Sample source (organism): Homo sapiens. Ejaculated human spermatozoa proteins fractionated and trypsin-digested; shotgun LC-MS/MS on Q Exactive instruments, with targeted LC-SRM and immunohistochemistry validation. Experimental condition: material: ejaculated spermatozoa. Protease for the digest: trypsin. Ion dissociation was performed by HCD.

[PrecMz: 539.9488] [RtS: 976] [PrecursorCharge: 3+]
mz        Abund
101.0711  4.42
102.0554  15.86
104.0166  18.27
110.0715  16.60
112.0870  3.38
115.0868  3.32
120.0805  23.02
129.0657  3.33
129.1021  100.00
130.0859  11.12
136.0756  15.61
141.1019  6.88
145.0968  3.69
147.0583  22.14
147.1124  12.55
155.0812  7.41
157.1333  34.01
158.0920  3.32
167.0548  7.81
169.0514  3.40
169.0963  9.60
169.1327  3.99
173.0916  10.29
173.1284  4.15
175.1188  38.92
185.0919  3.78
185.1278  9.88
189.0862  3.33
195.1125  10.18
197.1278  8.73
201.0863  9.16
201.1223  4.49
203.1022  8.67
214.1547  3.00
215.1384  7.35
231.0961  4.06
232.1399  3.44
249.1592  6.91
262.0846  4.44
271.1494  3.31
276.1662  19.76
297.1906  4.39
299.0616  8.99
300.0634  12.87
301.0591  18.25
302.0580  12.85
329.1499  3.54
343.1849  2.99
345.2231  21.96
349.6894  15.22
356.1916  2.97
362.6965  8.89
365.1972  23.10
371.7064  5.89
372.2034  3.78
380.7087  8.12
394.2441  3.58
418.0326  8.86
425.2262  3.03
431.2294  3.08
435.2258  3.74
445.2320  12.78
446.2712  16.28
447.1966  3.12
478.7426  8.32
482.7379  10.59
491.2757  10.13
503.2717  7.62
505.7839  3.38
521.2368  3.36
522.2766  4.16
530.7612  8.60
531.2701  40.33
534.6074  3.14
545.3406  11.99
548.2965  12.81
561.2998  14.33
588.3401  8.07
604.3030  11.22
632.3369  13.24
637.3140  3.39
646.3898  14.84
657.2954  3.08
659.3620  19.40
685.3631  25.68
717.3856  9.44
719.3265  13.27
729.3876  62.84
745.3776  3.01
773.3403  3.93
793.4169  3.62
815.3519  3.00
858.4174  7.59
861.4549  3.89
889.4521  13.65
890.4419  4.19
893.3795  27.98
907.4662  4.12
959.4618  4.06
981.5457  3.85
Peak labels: y7 (729.3876), b5 (531.2701), y1 (175.1188), y7^2 (365.1972), y3 (345.2231), b6 (659.3620), immonium E (102.0554), immonium Y (136.0756), y5 (561.2998), b8 (889.4521), y6 (632.3369), b8^2 (445.2320), b7^2 (380.7087), a5 (503.2717), b7-H2O^2 (371.7064), a8 (861.4549), y2 (232.1399), b12^2 (637.3140), immonium R-NH3 (112.0870), y1-NH3 (158.0920), b3 (271.1494), y7-H2O^2 (356.1916)
Best candidate: RGGPYKTEPATDLGR 99%
Modified residues: none
Elemental formula: C69H112N22O23
Error: -1.5 ppm
Intensity explained: 30%
Backbone bonds with an ion: 10 of 14
Residues the ladder does not order: R1-G3, P4-Y5, T11-D12